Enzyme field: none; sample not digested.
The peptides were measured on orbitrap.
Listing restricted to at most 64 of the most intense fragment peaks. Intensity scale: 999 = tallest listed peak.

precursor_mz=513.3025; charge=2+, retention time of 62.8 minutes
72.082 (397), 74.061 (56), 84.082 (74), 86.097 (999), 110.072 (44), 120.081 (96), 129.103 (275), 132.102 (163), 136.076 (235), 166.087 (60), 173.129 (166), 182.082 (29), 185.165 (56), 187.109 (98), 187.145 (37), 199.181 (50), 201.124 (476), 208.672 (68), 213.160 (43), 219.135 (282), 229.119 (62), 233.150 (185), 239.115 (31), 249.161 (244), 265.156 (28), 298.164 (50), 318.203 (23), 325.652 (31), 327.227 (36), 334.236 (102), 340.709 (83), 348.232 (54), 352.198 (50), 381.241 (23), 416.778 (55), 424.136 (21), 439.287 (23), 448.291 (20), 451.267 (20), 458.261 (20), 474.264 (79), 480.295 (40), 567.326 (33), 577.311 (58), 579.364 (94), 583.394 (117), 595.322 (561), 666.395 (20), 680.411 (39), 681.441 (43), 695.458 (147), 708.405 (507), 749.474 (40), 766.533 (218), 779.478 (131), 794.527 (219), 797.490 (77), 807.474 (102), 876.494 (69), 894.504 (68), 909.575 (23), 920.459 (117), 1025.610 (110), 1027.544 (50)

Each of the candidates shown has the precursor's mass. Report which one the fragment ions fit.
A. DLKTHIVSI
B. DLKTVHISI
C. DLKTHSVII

Option A, DLKTHIVSI.

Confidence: secure, 99%
Fragment ions: 132.102 -> y1; 219.135 -> y2; 318.203 -> y3; 797.490 -> y7; 229.119 -> b2; 458.261 -> b4; 595.322 -> b5; 298.164 -> b5++; 708.405 -> b6; 807.474 -> b7; 894.504 -> b8; 779.478 -> y7-H2O; 577.311 -> b5-H2O; 876.494 -> b8-H2O; 201.124 -> a2; 567.326 -> a5; 680.411 -> a6; 185.165 -> int. IV-CO; 187.109 -> int. VS; 213.160 -> int. IV; 239.115 -> int. TH; 352.198 -> int. THI; 451.267 -> int. THIV; 480.295 -> int. LKTH; 72.082 -> imm. V; 74.061 -> imm. T; 84.082 -> imm. K-NH3; 86.097 -> imm. L/I; 110.072 -> imm. H